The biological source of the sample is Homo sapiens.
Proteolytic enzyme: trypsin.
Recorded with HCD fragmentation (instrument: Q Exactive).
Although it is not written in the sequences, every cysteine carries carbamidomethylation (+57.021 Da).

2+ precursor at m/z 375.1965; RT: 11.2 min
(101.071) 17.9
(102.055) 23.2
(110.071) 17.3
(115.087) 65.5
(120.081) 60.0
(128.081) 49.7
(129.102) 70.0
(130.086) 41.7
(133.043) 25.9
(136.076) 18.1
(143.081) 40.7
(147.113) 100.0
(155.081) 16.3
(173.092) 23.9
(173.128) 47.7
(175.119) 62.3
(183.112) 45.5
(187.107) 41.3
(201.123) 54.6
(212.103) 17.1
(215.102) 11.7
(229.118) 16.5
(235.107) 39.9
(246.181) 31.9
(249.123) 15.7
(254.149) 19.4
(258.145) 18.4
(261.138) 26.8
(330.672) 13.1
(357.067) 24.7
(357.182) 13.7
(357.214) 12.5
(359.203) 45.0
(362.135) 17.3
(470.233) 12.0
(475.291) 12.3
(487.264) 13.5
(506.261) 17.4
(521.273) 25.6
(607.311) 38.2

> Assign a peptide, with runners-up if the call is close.
AATMEVK
Certainty: strong
Runners-up: none in contention

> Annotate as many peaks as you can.
147.113	y1+
246.181	y2+
506.261	y4+
607.311	y5+
143.081	b2+
129.102	y1-H2O+
130.086	y1-NH3+
357.214	y3-H2O+
330.672	y6-H2O++
115.087	a2+
362.135	internal-TME
102.055	immonium E

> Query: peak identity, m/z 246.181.
Assignment for m/z 246.181: y2+, i.e. the last 2 residues (VK), charge 1+.